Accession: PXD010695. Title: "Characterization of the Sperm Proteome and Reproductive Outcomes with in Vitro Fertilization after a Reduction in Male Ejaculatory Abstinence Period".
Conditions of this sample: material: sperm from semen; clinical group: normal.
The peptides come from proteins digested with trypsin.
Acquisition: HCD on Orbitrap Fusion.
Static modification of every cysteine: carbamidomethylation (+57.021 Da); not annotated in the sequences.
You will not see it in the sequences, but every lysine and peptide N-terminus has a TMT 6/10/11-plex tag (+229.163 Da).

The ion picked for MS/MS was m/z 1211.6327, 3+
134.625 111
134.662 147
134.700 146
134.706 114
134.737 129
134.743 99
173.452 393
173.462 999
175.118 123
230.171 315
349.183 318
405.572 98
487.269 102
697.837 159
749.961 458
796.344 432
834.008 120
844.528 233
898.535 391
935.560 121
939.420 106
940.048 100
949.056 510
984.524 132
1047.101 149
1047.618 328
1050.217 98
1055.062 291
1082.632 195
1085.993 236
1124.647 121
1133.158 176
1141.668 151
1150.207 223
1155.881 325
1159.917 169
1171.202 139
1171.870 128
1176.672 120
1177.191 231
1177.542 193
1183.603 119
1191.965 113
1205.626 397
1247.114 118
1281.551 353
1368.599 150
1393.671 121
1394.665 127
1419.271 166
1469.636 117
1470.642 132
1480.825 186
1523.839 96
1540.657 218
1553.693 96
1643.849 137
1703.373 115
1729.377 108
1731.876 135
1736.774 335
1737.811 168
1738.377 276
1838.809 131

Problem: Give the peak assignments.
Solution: 949.06 [b11++], 749.96 [b7++], 796.34 [y8], 1205.63 [precursor-H2O+++], 898.54 [b10++], 1281.55 [y13], 1736.77 [y18], 349.18 [y3], 230.17 [intact tag], 844.53 [b3], 1540.66 [y16], 1082.63 [b14++], 1133.16 [b15++], 1419.27 [b21++], 1141.67 [b6], 1368.60 [y14], 1047.10 [b13++], 1470.64 [y15 iso1], 175.12 [y1], 1124.65 [b6-NH3], 1176.67 [b16++], 834.01 [b9++], 1469.64 [y15], 487.27 [b2], 940.05 [b11-H2O++]

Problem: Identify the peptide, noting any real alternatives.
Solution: QEKPAEKPAETPVATSPTATDSTSGDSSR 0.99

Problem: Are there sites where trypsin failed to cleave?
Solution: It has none.